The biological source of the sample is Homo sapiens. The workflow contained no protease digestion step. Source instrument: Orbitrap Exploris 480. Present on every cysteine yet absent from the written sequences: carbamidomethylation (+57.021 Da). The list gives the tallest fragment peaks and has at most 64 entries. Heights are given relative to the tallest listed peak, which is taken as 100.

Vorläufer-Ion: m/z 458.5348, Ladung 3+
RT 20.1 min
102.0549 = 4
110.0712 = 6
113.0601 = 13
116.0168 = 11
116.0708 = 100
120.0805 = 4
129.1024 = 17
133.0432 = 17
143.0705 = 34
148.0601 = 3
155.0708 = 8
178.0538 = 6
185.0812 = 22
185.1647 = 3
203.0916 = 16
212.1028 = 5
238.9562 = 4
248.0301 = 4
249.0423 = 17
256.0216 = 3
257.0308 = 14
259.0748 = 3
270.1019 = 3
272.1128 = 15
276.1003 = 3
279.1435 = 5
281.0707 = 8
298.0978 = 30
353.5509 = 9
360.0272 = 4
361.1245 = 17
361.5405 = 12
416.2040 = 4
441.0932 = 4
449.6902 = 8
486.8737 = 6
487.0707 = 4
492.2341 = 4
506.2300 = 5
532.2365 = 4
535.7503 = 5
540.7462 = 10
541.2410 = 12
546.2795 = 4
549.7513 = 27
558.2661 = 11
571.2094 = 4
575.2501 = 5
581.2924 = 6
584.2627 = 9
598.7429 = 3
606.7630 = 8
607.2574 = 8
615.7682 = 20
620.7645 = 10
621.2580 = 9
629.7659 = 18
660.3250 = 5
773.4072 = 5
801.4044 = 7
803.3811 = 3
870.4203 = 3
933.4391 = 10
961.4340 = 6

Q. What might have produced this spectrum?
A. CHCINGRLSCP
Chance of being right: 0.99

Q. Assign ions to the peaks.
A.
* 110.07 = imm(H)
* 116.07 = y1
* 133.04 = a1
* 270.10 = a2
* 276.10 = y2
* 298.10 = b2
* 449.69 = b7++
* 506.23 = b8++
* 540.75 = b9-H2O++
* 541.24 = b9-NH3++
* 549.75 = b9++
* 571.21 = b4
* 620.76 = b10-H2O++
* 621.26 = b10-NH3++
* 629.77 = b10++
* 803.38 = y7

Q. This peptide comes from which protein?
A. Mucin-6 (MUC6, Q6W4X9), residues 744 to 754.

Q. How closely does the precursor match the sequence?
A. Calculated m/z: 458.5339; error: +2.0 ppm.